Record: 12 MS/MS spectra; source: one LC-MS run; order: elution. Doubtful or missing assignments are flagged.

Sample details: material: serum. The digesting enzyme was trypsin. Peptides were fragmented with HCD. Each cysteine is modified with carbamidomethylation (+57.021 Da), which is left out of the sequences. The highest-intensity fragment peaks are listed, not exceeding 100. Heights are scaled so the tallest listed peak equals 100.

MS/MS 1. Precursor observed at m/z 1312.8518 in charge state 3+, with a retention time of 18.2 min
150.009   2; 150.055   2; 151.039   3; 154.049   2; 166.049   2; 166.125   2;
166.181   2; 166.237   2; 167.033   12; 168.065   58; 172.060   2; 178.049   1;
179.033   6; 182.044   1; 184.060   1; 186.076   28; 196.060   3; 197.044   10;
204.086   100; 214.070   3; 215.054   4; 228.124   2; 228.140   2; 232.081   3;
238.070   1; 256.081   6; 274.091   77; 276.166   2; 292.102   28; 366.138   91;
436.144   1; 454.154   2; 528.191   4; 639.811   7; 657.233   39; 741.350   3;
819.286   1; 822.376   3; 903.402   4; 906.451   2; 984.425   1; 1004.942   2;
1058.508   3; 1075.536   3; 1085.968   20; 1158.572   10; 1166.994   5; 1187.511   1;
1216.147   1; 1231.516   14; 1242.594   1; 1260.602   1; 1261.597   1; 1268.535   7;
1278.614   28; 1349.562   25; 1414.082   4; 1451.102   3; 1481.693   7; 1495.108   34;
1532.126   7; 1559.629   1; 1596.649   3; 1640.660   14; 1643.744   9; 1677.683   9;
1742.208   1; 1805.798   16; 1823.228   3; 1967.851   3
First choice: unassigned

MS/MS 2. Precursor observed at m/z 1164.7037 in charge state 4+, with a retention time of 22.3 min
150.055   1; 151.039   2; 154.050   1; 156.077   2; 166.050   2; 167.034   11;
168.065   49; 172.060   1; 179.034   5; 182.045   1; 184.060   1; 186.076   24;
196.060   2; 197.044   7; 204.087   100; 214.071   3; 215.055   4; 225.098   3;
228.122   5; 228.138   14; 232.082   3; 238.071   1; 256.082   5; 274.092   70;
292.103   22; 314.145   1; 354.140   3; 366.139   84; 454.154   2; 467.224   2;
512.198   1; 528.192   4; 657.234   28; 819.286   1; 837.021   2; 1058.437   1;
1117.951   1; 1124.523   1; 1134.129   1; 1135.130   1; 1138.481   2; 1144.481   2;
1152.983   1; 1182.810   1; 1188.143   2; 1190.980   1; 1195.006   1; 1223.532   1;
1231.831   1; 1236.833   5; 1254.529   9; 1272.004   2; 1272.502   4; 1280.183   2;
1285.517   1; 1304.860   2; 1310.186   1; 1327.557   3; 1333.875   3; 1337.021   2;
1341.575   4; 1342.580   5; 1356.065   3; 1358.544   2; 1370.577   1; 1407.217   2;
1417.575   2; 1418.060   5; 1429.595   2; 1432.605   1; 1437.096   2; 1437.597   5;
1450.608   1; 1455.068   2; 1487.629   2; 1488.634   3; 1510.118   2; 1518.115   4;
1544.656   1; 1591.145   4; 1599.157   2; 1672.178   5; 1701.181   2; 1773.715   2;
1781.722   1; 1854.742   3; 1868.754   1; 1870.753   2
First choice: SHEIWTHSCPQSPGN(HexNAc4Hex5Fuc1NeuAc2)GTDASH [90%]
Ion assignments: 204.087 is oxonium HexNAc, 366.139 is oxonium HexHexNAc, 274.092 is oxonium NeuAc-H2O, 168.065 is oxonium HexNAc-2H2O, 657.234 is oxonium HexHexNAcNeuAc, 186.076 is oxonium HexNAc-H2O, 292.103 is oxonium NeuAc, 1254.529 is Y1++, 1437.597 is Y3++ isotope, 528.192 is oxonium Hex2HexNAc, 1518.115 is Y4++, 354.140 is b3, 1356.065 is Y2++, 225.098 is b2, 1437.096 is Y3++, 1138.481 is b9, 156.077 is y1, 1599.157 is Y5++, 467.224 is b4, 512.198 is oxonium HexHexNAcFuc, 1450.608 is b12, 1152.983 is Y0++, 1432.605 is b12-H2O, 314.145 is y3

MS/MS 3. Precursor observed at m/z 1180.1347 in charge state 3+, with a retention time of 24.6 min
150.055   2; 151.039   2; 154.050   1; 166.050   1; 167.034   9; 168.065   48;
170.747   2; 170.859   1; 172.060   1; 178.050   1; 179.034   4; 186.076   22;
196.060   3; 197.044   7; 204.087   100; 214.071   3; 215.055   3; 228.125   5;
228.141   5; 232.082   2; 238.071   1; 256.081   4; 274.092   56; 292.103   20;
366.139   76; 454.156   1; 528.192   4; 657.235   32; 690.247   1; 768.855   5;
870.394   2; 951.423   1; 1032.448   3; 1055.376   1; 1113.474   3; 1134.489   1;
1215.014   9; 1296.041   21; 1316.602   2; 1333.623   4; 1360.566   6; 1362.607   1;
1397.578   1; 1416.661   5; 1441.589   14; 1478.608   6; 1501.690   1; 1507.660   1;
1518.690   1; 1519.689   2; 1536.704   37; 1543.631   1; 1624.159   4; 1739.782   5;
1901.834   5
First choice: not identified

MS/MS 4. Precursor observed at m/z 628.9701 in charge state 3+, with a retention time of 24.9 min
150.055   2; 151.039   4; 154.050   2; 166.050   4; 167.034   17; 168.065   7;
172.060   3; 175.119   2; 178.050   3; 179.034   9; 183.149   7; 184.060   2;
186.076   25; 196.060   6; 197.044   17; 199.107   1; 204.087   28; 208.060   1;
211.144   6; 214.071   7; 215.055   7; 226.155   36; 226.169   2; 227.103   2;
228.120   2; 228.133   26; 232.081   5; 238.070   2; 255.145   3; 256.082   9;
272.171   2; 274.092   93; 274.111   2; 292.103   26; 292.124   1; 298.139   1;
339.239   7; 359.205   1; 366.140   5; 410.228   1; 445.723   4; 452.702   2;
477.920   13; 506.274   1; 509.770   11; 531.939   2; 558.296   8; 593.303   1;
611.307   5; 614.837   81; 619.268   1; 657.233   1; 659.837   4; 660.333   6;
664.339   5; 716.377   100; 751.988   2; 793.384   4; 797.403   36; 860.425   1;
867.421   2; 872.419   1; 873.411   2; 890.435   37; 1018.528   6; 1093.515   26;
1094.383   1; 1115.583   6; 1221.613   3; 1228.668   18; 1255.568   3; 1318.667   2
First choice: IPKPEASFSPR with O-linked sugar of composition HexNAc1Hex1NeuAc1 (+656.228 Da); the site is not settled [90%]
Ion assignments: 716.377 is Y1++, 274.092 is oxonium NeuAc-H2O, 614.837 is Y0++, 890.435 is y8, 226.155 is int. PK, 204.087 is oxonium HexNAc, 292.103 is oxonium NeuAc, 186.076 is oxonium HexNAc-H2O, 1228.668 is Y0, 477.920 is Y1+++, 509.770 is y9++, 558.296 is y10++, 339.239 is b3, 183.149 is a2, 168.065 is oxonium HexNAc-2H2O, 1018.528 is y9, 1115.583 is y10, 211.144 is b2, 366.140 is oxonium HexHexNAc, 664.339 is y6, 793.384 is y7, 445.723 is y8++, 255.145 is y2-NH3, 227.103 is int. PE, 272.171 is y2, 175.119 is y1, 873.411 is y8-NH3, 410.228 is Y0+++, 657.233 is oxonium HexHexNAcNeuAc, 593.303 is y5, 359.205 is y3, 298.139 is int. PEA, 619.268 is int. PEASFS, 199.107 is int. PE-CO, 506.274 is y4, 872.419 is y8-H2O

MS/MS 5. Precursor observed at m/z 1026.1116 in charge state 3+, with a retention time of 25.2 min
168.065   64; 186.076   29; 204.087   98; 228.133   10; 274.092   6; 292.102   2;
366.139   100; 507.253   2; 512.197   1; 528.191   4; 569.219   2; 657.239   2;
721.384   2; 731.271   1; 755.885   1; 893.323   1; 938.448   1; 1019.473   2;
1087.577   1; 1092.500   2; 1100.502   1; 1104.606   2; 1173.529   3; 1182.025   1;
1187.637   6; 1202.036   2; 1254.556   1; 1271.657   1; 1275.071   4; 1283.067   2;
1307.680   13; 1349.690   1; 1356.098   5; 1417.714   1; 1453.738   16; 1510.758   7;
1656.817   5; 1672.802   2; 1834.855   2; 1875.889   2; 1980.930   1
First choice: GLNVTLSSTGR, glycosylated (about 1972 Da of glycan, composition uncertain) [90%]
Ion assignments: 366.139 is oxonium HexHexNAc, 204.087 is oxonium HexNAc, 168.065 is oxonium HexNAc-2H2O, 186.076 is oxonium HexNAc-H2O, 1453.738 is Y1+Fuc, 1307.680 is Y1, 228.133 is int. LN, 1510.758 is Y2, 1656.817 is Y2+Fuc, 528.191 is oxonium Hex2HexNAc, 1672.802 is Y3, 1104.606 is Y0, 507.253 is y5, 721.384 is y7, 1834.855 is Y4, 512.197 is oxonium HexHexNAcFuc, 755.885 is Y2++

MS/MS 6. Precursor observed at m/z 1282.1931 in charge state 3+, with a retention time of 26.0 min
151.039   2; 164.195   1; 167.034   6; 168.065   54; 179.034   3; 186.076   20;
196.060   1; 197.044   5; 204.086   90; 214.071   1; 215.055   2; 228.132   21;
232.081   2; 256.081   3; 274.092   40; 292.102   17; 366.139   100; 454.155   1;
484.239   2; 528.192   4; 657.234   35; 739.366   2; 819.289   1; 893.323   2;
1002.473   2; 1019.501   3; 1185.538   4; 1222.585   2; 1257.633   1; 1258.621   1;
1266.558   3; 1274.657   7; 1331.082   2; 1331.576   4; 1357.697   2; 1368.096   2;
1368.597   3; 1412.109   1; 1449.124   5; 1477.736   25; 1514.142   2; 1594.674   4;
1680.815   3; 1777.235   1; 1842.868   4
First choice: unknown

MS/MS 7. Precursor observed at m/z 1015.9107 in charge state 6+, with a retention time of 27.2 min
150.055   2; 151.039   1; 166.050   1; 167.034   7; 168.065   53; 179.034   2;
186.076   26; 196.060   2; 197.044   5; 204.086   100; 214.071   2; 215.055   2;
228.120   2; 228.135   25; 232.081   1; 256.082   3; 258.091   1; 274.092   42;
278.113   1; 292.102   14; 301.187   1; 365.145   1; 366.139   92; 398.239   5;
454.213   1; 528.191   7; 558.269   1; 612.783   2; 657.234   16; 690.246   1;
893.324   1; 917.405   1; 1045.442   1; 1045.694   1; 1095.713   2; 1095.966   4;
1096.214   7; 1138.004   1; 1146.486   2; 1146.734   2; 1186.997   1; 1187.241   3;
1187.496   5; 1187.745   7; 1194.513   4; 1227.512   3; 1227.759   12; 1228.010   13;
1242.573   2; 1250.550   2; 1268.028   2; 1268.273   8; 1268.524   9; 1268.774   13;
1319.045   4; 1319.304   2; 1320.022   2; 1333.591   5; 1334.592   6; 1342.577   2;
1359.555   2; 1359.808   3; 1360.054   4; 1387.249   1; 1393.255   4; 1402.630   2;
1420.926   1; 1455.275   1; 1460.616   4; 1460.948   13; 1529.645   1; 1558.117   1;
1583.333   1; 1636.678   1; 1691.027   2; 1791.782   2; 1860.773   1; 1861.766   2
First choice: YN(HexNAc4Hex5NeuAc1)SCAPACQVTCQHPEPLACPVQCVEGCHAHCPPGK [90%]
Ion assignments: 204.086 is oxonium HexNAc, 366.139 is oxonium HexHexNAc, 168.065 is oxonium HexNAc-2H2O, 274.092 is oxonium NeuAc-H2O, 186.076 is oxonium HexNAc-H2O, 228.135 is int. QV, 657.234 is oxonium HexHexNAcNeuAc, 292.102 is oxonium NeuAc, 1268.774 is Y5++++ 3rd isotope, 1228.010 is Y4++++ 2nd isotope, 1460.948 is Y1+++ isotope, 1227.759 is Y4++++ isotope, 1268.524 is Y5++++ 2nd isotope, 1268.273 is Y5++++ isotope, 1187.745 is Y3++++ 3rd isotope, 1096.214 is Y1++++ 2nd isotope, 528.191 is oxonium Hex2HexNAc, 398.239 is y4, 1187.496 is Y3++++ 2nd isotope, 1095.966 is Y1++++ isotope, 1460.616 is Y1+++, 1194.513 is y31+++, 1227.512 is Y4++++, 1187.241 is Y3++++ isotope, 1146.734 is Y2++++ isotope, 1268.028 is Y5++++, 1250.550 is y22++, 1146.486 is Y2++++, 1095.713 is Y1++++, 278.113 is b2, 1636.678 is y14, 258.091 is int. CP, 558.269 is y5, 301.187 is y3, 1186.997 is Y3++++, 365.145 is b3

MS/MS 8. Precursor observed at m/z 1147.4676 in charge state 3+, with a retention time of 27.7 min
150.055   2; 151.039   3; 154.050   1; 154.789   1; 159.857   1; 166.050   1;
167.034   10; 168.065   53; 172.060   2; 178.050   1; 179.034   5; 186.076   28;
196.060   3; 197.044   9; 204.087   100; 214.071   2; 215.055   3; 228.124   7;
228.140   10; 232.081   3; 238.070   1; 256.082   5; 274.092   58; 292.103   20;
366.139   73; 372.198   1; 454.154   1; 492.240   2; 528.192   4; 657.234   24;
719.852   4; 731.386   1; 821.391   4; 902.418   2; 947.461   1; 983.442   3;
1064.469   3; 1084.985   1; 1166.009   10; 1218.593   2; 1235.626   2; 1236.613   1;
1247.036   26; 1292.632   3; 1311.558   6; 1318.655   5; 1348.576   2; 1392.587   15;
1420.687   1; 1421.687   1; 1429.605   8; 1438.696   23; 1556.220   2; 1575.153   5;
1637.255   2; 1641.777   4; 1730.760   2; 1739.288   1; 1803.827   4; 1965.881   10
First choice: FGYILHTDN(HexNAc4Hex5NeuAc2)R [90%]
Ion assignments: 204.087 is oxonium HexNAc, 366.139 is oxonium HexHexNAc, 274.092 is oxonium NeuAc-H2O, 168.065 is oxonium HexNAc-2H2O, 186.076 is oxonium HexNAc-H2O, 657.234 is oxonium HexHexNAcNeuAc, 1438.696 is Y1, 292.103 is oxonium NeuAc, 1965.881 is Y4, 1803.827 is Y3, 821.391 is Y2++, 719.852 is Y1++, 528.192 is oxonium Hex2HexNAc, 1641.777 is Y2, 983.442 is Y4++, 1064.469 is Y5++, 902.418 is Y3++, 1235.626 is Y0, 947.461 is b8, 731.386 is b6

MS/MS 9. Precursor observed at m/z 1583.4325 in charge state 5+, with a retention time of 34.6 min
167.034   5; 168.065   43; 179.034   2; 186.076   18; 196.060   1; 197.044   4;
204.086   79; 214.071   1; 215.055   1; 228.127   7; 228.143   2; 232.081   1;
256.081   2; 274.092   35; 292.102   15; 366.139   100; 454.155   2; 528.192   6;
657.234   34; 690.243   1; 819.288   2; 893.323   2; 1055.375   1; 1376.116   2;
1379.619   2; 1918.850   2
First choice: unidentified

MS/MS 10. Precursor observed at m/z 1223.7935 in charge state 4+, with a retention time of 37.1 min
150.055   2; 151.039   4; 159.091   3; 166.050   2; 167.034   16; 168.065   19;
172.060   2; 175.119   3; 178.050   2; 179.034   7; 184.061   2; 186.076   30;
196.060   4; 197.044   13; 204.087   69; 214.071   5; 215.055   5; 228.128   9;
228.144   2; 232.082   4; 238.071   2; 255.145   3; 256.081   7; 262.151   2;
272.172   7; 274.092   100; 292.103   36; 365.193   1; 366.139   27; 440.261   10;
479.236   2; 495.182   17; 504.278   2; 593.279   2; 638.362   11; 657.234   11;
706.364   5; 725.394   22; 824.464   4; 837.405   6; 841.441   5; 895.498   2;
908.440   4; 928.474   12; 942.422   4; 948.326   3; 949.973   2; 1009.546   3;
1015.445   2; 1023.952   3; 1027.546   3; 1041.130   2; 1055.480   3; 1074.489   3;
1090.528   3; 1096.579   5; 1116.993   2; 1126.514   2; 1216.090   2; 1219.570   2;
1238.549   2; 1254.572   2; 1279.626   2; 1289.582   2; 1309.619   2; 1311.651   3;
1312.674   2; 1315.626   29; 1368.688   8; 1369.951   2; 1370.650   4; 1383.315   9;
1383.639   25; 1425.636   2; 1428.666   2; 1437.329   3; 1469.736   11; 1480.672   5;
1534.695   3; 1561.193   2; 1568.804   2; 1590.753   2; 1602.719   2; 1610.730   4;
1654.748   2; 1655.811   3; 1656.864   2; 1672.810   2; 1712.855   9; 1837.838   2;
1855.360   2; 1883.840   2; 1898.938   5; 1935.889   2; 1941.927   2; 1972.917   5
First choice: GVAHNNLMAM(ox)AQETGDNLYWGSVTGSQSNAVSPTPAPR and O-linked sugar of composition HexNAc1Hex1NeuAc2 (+947.323 Da), position not fixed by the fragments [90%]
Ion assignments: 274.092 is oxonium NeuAc-H2O, 204.087 is oxonium HexNAc, 292.103 is oxonium NeuAc, 186.076 is oxonium HexNAc-H2O, 1315.626 is Y0+++, 366.139 is oxonium HexHexNAc, 1383.639 is Y1+++ isotope, 725.394 is y7, 168.065 is oxonium HexNAc-2H2O, 1469.736 is y15, 638.362 is y6, 657.234 is oxonium HexHexNAcNeuAc, 440.261 is y4, 1383.315 is Y1+++, 1712.855 is y18, 1368.688 is y14, 272.172 is y2, 837.405 is b8, 1972.917 is Y0++, 1898.938 is y19, 706.364 is b7, 1096.579 is y11, 824.464 is y8, 1610.730 is b31++, 908.440 is b9, 942.422 is b18++, 1055.480 is b10, 159.091 is Imm-W, 175.119 is y1, 1023.952 is b19++, 1009.546 is y10, 255.145 is y2-NH3, 1254.572 is b12, 1126.514 is b11, 895.498 is y9, 1116.993 is b20++, 1238.549 is b23++, 1883.840 is b18, 593.279 is b6, 949.973 is y19++, 262.151 is y5-H2O++, 1568.804 is y16, 479.236 is b5, 1935.889 is y37-NH3++, 1015.445 is b19-NH3++, 1561.193 is b30++, 365.193 is b4

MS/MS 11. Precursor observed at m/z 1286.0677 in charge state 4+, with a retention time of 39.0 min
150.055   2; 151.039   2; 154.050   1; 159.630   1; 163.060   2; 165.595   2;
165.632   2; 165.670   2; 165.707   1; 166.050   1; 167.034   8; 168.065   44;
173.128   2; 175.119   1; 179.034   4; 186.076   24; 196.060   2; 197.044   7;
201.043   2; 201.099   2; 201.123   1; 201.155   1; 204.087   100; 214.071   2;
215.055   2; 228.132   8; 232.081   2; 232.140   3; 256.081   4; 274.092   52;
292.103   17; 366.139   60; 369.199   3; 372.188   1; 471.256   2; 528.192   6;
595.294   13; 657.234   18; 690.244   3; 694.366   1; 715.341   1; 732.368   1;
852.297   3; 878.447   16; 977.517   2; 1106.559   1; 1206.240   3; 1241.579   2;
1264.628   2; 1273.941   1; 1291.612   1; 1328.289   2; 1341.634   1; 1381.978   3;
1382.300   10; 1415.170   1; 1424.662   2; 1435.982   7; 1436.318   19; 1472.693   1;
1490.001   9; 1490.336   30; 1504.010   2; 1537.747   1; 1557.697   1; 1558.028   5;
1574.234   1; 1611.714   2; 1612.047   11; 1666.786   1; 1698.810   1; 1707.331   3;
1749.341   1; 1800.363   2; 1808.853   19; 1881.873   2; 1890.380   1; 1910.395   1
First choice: SLGNVNFTVSAEALESQELCGTEVPSVPEHGR, glycosylated (about 1728 Da of glycan, composition uncertain) [90%]
Ion assignments: 204.087 is oxonium HexNAc, 366.139 is oxonium HexHexNAc, 168.065 is oxonium HexNAc-2H2O, 186.076 is oxonium HexNAc-H2O, 1436.318 is Y5+++ isotope, 1808.853 is Y1++, 878.447 is y8, 595.294 is y5, 1435.982 is Y5+++, 528.192 is oxonium Hex2HexNAc, 1381.978 is Y4+++, 369.199 is y3, 1707.331 is Y0++, 1206.240 is Y1+++, 232.140 is y2, 977.517 is y9, 1264.628 is y12, 173.128 is a2, 1881.873 is y17, 1424.662 is y13, 1241.579 is y23++, 471.256 is b5, 201.123 is b2, 1537.747 is y14, 1341.634 is y25++, 175.119 is y1, 372.188 is b4, 1666.786 is y15, 1415.170 is y26++, 1273.941 is Y2+++, 694.366 is y6, 715.341 is b7-NH3, 1910.395 is Y2++, 1106.559 is y10, 732.368 is b7

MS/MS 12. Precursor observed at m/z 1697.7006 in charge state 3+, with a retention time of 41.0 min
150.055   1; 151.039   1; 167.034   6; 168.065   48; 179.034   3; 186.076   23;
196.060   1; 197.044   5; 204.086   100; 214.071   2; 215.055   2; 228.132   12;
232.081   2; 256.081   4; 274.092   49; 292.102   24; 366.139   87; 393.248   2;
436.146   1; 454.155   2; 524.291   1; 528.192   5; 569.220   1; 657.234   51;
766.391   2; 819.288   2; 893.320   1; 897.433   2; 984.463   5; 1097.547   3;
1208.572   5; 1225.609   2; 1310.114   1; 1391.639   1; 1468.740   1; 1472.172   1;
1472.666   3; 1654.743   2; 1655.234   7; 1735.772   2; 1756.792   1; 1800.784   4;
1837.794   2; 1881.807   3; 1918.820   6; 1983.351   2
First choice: TLNQSSDELQLSMGNAMFVK plus an N-glycan near 2878 Da; its composition is open [90%]
Ion assignments: 204.086 is oxonium HexNAc, 366.139 is oxonium HexHexNAc, 657.234 is oxonium HexHexNAcNeuAc, 274.092 is oxonium NeuAc-H2O, 168.065 is oxonium HexNAc-2H2O, 292.102 is oxonium NeuAc, 186.076 is oxonium HexNAc-H2O, 228.132 is int. LN, 1208.572 is y11-NH3, 984.463 is y9, 528.192 is oxonium Hex2HexNAc, 1472.666 is Y4++ isotope, 1097.547 is y10, 766.391 is y7, 1225.609 is y11, 393.248 is y3, 897.433 is y8, 524.291 is y4, 1472.172 is Y4++, 1310.114 is Y2++